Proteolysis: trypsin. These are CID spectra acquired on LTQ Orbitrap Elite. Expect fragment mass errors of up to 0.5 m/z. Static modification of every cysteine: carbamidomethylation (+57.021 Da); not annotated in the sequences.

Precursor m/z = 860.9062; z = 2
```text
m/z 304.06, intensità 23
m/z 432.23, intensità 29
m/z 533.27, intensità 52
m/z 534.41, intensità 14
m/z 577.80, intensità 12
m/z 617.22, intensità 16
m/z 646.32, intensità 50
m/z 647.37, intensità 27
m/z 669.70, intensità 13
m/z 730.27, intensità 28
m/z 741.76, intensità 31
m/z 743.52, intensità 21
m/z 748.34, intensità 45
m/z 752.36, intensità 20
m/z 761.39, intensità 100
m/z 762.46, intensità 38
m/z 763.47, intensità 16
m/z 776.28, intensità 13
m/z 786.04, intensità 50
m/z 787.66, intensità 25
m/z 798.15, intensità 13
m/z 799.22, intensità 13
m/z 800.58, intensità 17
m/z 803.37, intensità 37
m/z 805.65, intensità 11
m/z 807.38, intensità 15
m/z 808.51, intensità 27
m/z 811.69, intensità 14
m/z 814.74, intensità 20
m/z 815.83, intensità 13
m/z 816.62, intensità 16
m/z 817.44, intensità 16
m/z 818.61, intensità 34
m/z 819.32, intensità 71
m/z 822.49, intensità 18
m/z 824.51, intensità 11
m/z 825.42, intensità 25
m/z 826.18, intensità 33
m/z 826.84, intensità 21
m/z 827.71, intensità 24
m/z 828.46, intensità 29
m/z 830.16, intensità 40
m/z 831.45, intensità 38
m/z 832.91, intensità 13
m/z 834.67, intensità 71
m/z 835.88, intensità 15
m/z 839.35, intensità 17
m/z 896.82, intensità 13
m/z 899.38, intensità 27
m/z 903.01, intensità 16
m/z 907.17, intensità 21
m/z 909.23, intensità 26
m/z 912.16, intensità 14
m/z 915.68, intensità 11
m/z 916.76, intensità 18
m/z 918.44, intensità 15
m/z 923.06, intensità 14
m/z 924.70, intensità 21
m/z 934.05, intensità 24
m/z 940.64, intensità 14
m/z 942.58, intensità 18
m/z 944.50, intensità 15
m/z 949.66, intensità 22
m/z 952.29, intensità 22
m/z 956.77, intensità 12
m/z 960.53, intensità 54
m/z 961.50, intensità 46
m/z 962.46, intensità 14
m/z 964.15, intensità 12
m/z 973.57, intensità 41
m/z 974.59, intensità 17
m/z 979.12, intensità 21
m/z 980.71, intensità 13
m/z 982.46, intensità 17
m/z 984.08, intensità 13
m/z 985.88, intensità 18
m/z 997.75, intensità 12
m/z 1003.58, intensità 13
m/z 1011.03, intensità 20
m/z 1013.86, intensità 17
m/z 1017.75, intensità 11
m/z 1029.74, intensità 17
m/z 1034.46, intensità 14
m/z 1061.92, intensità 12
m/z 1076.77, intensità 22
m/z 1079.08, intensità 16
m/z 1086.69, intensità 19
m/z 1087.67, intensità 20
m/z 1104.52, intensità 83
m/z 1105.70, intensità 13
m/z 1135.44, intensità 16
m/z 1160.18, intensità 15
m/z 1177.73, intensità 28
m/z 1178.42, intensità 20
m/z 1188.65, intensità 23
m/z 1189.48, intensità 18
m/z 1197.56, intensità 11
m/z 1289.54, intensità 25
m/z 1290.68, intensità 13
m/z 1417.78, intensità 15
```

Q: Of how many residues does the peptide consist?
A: The peptide has 14 residues.

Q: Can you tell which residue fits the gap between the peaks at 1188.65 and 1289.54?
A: Difference 100.89, in line with threonine (T) (residue mass 101.05).

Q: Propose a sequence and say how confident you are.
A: DECTELIVDLTQER (0.99)

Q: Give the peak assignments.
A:
- 761.39: y6
- 960.53: b8
- 533.27: y4
- 646.32: y5
- 748.34: b6
- 973.57: y8
- 762.46: y6 isotope
- 803.37: y13^2
- 432.23: y3
- 730.27: b6-18
- 647.37: y5 isotope
- 1289.54: b11
- 1188.65: b10
- 304.06: y2
- 1086.69: y9
- 1189.48: b10 isotope
- 974.59: y8 isotope
- 617.22: b5-18
- 534.41: y4 isotope
- 1290.68: b11 isotope

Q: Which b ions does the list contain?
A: b6, b8, b10 and b11.

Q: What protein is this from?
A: Protein Daple (CCDC88C, Q9P219), residues 204 to 217.